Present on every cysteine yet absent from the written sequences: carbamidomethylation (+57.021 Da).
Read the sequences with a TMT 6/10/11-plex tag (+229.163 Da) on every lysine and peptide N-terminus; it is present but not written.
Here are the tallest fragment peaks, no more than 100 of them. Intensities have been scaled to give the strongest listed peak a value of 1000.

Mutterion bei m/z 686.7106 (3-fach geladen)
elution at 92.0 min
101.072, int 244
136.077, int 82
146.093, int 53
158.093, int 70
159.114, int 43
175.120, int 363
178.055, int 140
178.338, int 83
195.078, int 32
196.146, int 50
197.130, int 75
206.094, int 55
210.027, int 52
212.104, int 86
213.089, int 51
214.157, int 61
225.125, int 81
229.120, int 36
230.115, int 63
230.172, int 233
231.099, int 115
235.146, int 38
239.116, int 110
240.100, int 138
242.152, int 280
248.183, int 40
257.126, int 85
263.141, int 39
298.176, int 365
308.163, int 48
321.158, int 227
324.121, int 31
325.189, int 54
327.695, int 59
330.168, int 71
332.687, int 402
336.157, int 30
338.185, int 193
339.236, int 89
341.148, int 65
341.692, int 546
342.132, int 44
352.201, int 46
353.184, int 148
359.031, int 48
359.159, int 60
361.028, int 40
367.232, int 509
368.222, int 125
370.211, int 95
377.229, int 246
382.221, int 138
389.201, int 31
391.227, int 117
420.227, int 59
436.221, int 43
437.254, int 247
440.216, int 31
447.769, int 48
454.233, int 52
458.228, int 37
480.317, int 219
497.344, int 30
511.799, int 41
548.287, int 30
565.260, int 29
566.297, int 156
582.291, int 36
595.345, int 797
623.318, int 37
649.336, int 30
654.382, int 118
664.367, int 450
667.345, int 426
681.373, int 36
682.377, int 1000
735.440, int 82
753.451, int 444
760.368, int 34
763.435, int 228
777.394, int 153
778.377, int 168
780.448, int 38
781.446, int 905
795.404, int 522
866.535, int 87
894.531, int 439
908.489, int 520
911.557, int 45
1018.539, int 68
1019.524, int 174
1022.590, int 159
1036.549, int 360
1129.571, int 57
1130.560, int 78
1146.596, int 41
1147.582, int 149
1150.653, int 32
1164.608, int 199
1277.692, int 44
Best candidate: HLDSVLQQLQTEVYR (almost certain, 99%)
Calculated monoisotopic mass: 2057.1108 Da; Matched intensity: 84%; Species: Homo sapiens; Measured neutral mass: 2057.110 Da
Peak labels: 175.12 is y1; 338.19 is y2; 437.25 is y3; 566.30 is y4; 667.35 is y5; 795.40 is y6; 908.49 is y7; 1036.55 is y8; 1164.61 is y9; 1277.69 is y10; 367.23 is b1; 480.32 is b2; 595.35 is b3; 298.18 is b3^2+; 682.38 is b4; 341.69 is b4^2+; 781.45 is b5; 391.23 is b5^2+; 894.53 is b6; 447.77 is b6^2+; 1022.59 is b7; 511.80 is b7^2+; 1150.65 is b8; 158.09 is y1-NH3; 321.16 is y2-NH3; 420.23 is y3-NH3; 548.29 is y4-H2O; 649.34 is y5-H2O; 777.39 is y6-H2O; 778.38 is y6-NH3; 389.20 is y6-H2O^2+; 1018.54 is y8-H2O; 1019.52 is y8-NH3; 1146.60 is y9-H2O; 1147.58 is y9-NH3; 664.37 is b4-H2O; 332.69 is b4-H2O^2+; 763.44 is b5-H2O; 382.22 is b5-H2O^2+; 339.24 is a1; 654.38 is a4; 753.45 is a5; 866.54 is a6; 212.10 is int(QT-H2O); 213.09 is int(TE-H2O); 214.16 is int(LQ-CO); 229.12 is int(LD); 230.12 is int(QT); 231.10 is int(TE); 235.15 is int(VY-CO); 242.15 is int(LQ); 257.13 is int(QQ); 263.14 is int(VY); 330.17 is int(TEV); 341.15 is int(QTE-H2O); 359.16 is int(QTE); 370.21 is int(LQQ); 458.23 is int(QTEV); 101.07 is imm. Q; 136.08 is imm. Y; 230.17 is whole tag

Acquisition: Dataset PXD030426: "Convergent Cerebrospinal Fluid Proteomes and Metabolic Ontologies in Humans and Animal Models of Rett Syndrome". Species listed for the study: Homo sapiens and Rattus norvegicus. Digestion: trypsin. Fragment spectra were generated by HCD and measured on Orbitrap Fusion Lumos.